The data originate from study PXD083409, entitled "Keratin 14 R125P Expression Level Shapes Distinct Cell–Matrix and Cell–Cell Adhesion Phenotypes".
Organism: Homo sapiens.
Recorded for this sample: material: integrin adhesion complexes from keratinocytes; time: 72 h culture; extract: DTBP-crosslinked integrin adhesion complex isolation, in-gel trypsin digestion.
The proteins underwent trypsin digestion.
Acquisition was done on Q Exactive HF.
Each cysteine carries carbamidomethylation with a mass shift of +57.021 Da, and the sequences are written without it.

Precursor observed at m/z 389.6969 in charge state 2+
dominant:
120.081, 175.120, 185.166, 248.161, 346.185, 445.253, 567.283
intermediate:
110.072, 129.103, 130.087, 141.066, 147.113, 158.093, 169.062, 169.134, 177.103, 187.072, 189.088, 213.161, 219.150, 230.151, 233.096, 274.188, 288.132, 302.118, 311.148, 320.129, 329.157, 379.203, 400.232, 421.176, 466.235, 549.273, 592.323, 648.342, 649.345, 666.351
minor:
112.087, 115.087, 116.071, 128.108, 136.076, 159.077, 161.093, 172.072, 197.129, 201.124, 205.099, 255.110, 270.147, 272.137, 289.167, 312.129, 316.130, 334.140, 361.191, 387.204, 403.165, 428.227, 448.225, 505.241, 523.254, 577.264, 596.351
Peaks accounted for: {"y1": 175.120, "y3": 346.185, "y4": 445.253, "y5": 592.323, "y6": 649.345, "b2": 187.072, "b3": 334.140, "y1-NH3": 158.093, "y2-NH3": 272.137, "y3-NH3": 329.157, "y4-NH3": 428.227, "b2-H2O": 169.062, "b3-H2O": 316.130, "a2": 159.077, "internal GFVG": 361.191, "imm(R-NH3)": 112.087, "imm(F)": 120.081}
Proposed sequence: EGFVGNR
Match probability: 99%
Elemental formula: C33H51N11O11
Monoisotopic mass: 777.3770 Da
Bonds covered: 5 of 6
Protein match: Laminin subunit gamma-1 (LAMC1, P11047)
Location: 1005-1011
Observed mass: 777.379 Da